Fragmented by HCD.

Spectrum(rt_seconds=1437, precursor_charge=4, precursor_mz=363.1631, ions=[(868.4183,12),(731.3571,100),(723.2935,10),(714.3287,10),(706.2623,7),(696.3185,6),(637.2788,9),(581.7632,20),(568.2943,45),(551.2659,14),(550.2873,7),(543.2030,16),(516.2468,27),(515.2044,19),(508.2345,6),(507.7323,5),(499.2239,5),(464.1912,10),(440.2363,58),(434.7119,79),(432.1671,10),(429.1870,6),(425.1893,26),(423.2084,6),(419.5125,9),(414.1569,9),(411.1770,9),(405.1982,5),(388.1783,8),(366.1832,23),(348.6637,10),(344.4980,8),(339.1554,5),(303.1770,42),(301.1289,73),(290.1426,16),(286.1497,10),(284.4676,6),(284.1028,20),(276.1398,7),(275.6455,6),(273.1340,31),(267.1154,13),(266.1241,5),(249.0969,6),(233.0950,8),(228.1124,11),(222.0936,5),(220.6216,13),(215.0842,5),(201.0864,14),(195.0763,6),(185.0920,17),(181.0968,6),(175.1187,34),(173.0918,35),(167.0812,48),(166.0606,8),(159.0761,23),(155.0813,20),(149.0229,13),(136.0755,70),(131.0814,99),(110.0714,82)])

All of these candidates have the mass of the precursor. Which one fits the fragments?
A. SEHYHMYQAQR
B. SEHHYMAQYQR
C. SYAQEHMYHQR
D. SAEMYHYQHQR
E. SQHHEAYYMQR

SAEMYHYQHQR, option D.

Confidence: secure
Ions assigned: 110.0714: immonium H, 131.0814: a2, 136.0755: immonium Y, 159.0761: b2, 173.0918: internal AE-CO, 175.1187: y1, 201.0864: internal AE, 220.6216: y3^2, 266.1241: internal QH, 273.1340: internal YH-CO, 276.1398: y4-NH3^2, 286.1497: y2-NH3, 290.1426: y6^3, 301.1289: internal YH, 303.1770: y2, 344.4980: y7^3, 366.1832: y5^2, 388.1783: y8^3, 423.2084: y3-NH3, 429.1870: internal HYQ, 432.1671: internal MYH, 434.7119: y6^2, 440.2363: y3, 464.1912: internal YHY, 507.7323: y7-NH3^2, 508.2345: y7-NH3^2+i, 516.2468: y7^2, 550.2873: y4-H2O, 551.2659: y4-NH3, 568.2943: y4, 581.7632: y8^2, 637.2788: y9-H2O^2, 714.3287: y5-NH3, 731.3571: y5, 868.4183: y6